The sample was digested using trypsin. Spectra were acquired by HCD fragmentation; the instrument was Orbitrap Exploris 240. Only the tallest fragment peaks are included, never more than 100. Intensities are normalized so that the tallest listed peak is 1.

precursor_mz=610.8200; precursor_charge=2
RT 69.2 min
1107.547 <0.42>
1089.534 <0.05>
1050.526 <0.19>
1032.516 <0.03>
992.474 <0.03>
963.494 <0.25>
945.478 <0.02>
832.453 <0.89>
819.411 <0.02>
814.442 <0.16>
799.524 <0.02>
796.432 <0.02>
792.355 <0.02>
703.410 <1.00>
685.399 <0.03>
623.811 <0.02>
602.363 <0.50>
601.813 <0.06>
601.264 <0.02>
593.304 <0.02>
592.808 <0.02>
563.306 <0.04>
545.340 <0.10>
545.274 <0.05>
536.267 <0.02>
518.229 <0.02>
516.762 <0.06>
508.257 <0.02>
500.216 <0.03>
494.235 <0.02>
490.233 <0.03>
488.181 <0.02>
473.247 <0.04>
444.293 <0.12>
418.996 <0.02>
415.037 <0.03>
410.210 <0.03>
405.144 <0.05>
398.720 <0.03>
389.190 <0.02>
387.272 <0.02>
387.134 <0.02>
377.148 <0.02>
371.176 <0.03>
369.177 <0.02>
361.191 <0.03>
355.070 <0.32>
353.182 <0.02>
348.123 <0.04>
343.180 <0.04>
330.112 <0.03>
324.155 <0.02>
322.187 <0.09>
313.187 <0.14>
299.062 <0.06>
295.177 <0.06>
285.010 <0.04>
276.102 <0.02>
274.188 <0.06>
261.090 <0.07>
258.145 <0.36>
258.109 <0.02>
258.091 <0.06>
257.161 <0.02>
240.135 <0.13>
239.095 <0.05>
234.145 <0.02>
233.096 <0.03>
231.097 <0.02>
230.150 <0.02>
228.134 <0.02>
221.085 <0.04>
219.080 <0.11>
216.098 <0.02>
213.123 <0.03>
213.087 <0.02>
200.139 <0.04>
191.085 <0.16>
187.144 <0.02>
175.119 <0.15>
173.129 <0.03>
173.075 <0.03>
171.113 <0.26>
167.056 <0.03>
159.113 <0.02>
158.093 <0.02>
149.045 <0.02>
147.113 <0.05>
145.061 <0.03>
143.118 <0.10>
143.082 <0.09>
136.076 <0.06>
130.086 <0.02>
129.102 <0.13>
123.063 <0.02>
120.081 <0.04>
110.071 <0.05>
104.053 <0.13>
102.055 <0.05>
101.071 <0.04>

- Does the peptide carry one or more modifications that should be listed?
  No, none to report.

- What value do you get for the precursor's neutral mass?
  1219.625 Da, found by subtracting 1.00728 from the m/z and multiplying the difference by 2.

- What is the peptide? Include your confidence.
  LGSMETGTGLVR
Reliability: almost certain

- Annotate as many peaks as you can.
  175.119 (y1); 274.188 (y2); 387.272 (y3); 444.293 (y4); 545.340 (y5); 602.363 (y6); 703.410 (y7); 832.453 (y8); 963.494 (y9); 1050.526 (y10); 1107.547 (y11); 171.113 (b2); 258.145 (b3); 389.190 (b4); 518.229 (b5); 158.093 (y1-17); 257.161 (y2-17); 685.399 (y7-18); 814.442 (y8-18); 945.478 (y9-18); 473.247 (y9-18^2); 1032.516 (y10-18); 516.762 (y10-18^2); 1089.534 (y11-18); 545.274 (y11-18^2); 240.135 (b3-18); 371.176 (b4-18); 500.216 (b5-18); 601.264 (b6-18); 143.118 (a2); 230.150 (a3); 361.191 (a4); 490.233 (a5); 601.813 (precursor-18^2); 145.061 (int GS); 191.085 (int SM-28); 213.087 (int ET-18); 216.098 (int GTG); 219.080 (int SM); 231.097 (int ET); 233.096 (int ME-28); 258.091 (int GSM-18); 261.090 (int ME); 276.102 (int GSM); 330.112 (int SME-18); 348.123 (int SME); 405.144 (int GSME); 102.055 (E immonium); 104.053 (M immonium)

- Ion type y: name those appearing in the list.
  y1, y2, y3, y4, y5, y6, y7, y8, y9, y10 and y11.

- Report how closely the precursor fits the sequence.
  The calculated m/z equals 610.8188; accordingly, the error equals +1.9 ppm.